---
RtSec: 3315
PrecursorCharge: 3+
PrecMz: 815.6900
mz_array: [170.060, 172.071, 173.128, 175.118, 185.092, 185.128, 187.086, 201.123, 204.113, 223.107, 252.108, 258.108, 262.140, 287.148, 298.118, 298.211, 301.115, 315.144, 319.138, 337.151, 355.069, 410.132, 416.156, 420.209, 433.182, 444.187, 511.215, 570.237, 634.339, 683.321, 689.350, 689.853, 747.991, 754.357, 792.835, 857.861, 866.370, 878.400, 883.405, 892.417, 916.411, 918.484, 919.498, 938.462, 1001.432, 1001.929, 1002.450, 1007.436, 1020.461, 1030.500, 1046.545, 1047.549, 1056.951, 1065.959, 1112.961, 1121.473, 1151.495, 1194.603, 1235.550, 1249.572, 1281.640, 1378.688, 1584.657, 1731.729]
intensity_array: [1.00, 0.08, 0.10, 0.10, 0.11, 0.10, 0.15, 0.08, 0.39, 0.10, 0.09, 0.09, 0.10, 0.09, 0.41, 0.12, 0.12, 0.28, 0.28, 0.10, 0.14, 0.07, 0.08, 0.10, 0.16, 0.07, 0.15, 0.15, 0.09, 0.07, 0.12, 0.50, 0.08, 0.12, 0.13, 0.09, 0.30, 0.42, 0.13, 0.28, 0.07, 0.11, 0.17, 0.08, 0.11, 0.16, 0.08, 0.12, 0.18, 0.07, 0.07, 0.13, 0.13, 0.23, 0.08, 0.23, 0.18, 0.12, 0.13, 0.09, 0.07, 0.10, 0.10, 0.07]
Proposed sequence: WQQ[+0.9840]GNVFSC[+57.0215]SVMHEALHNHY
Probability: 90%
Could also be: WQQGN[+0.9840]VFSC[+57.0215]SVMHEALHNHY [10%]
Elemental formula: C107H149N31O32S2
Monoisotopic mass: 2444.0426 Da
Error: +2.3 ppm
Intensity explained: 39%
Backbone bonds with an ion: 12 of 19
Interpreted peaks for the first candidate:
- 287.148: a2
- 298.118: b2-NH3
- 301.115: int Q[+0.9840]GN
- 315.144: b2
- 319.138: y2
- 416.156: y3-NH3
- 433.182: y3
- 444.187: b3
- 570.237: y4
- 683.321: y5
- 754.357: y6
- 792.835: y13++
- 857.861: y14-NH3++
- 866.370: y14++
- 883.405: y7
- 1001.432: y17++
- 1001.929: y17++ M+1
- 1002.450: y8-H2O
- 1020.461: y8
- 1056.951: y18-H2O++
- 1065.959: y18++
- 1121.473: y19-NH3++
- 1151.495: y9
- 1584.657: y13
- 1731.729: y14

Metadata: Sample source (organism): Homo sapiens. Sample conditions: material: serum antibodies; extract: desmoglein affinity-purified (bound) fraction; method: LC-MS/MS, Q Exactive Plus. Fragmentation type: HCD.